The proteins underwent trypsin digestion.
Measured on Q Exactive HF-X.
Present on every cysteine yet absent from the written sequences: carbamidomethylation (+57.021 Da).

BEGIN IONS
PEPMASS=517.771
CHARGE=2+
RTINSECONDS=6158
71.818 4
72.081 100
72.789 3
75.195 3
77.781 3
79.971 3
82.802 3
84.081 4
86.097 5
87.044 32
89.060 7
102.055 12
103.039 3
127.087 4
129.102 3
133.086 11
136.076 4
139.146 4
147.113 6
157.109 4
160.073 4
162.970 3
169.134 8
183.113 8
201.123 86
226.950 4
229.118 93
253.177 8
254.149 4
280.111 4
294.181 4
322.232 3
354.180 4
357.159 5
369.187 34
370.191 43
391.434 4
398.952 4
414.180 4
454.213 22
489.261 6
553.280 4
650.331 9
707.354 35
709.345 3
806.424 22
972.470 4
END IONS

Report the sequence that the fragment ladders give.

With a charge of 2+, the precursor at m/z 517.771 amounts to 1033.527 Da as a neutral molecule.

Stepping through the y ions from the C-terminus, beginning from water plus a proton (19.018):
y1 147.113: +128.095 = K
y2 294.181: +147.068 = F
y3 454.213: +160.032 = C(+57.02)
y4 553.280: +99.067 = V
y5 650.331: +97.051 = P
y6 707.354: +57.023 = G
y7 806.424: +99.070 = V
Step from the last y ion to MH+: 228.11 = a gap that fits D + L/I, or E + V, or M + P (order open)

Reading, N- to C-terminus: [228.11]VGPVCFK (unresolved stretches are given as masses).

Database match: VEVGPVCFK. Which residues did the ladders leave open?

VE weighs 228.111, for the gap of 228.11.
Total: 1033.527 Da calculated, 1033.527 Da from the precursor.

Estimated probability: 99%
Assignments: imm. V 72.081; imm. K-NH3 84.081; imm. E 102.055; y1-H2O 129.102; y1 147.113; a2 201.123; b2 229.118; VGP internal 254.149; y2 294.181; y6++ 354.180; PVC internal 357.159; GPVC internal 414.180; y3 454.213; y4 553.280; y5 650.331; y6 707.354; y7 806.424